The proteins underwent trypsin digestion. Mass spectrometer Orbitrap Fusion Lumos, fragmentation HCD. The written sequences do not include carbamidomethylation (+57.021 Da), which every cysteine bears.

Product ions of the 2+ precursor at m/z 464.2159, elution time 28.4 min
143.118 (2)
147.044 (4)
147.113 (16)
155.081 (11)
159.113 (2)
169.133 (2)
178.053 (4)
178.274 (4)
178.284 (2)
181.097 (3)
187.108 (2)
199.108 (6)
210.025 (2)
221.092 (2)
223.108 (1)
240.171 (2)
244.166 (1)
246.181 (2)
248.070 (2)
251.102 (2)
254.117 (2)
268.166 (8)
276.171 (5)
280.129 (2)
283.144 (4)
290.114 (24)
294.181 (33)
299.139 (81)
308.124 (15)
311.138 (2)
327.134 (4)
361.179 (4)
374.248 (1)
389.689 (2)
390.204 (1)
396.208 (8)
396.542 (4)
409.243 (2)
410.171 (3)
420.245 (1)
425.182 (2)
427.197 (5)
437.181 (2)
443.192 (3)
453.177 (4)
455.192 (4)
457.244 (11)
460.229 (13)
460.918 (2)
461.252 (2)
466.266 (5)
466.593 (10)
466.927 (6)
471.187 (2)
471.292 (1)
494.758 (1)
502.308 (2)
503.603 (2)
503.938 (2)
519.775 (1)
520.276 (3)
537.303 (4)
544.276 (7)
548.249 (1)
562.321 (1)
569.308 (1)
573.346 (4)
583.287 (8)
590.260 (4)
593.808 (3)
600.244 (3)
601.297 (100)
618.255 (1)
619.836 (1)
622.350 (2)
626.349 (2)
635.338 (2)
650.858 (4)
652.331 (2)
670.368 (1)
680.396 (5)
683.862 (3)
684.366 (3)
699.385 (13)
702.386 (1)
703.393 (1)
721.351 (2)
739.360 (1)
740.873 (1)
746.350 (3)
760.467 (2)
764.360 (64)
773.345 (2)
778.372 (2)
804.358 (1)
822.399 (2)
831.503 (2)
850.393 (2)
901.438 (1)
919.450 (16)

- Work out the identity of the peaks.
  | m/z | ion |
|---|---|
| 147.113 | y1 +K |
| 294.181 | y2 +F |
| 457.244 | y3 +Y |
| 544.276 | y4 +S |
| 601.297 | y5 +G |
| 764.360 | y6 +Y |
| 327.134 | b2 +YY |
| 471.187 | b4 +GS |
| 276.171 | y2-H2O |
| 583.287 | y5-H2O |
| 746.350 | y6-H2O |
| 453.177 | b4-H2O |
| 299.139 | a2 |
| 443.192 | a4 |
| 221.092 | int(YG) |
| 223.108 | int(SY-CO) |
| 251.102 | int(SY) |
| 283.144 | int(YF-CO) |
| 290.114 | int(YGS-H2O) |
| 308.124 | int(YGS) |
| 311.138 | int(YF) |
| 455.192 | int(GSYF) |

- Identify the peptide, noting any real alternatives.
  YYGSYFK
Confidence in the match: confident, 99%

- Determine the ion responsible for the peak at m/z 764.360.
  The ion y6 gives the peak at m/z 764.360; it corresponds to the last 6 residues (YGSYFK), charge 1+.

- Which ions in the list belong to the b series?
  b2 and b4.

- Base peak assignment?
  The ion y5 accounts for m/z 601.297: the last 5 residues (GSYFK), charge 1+.

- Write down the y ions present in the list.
  y1, y2, y3, y4, y5 and y6.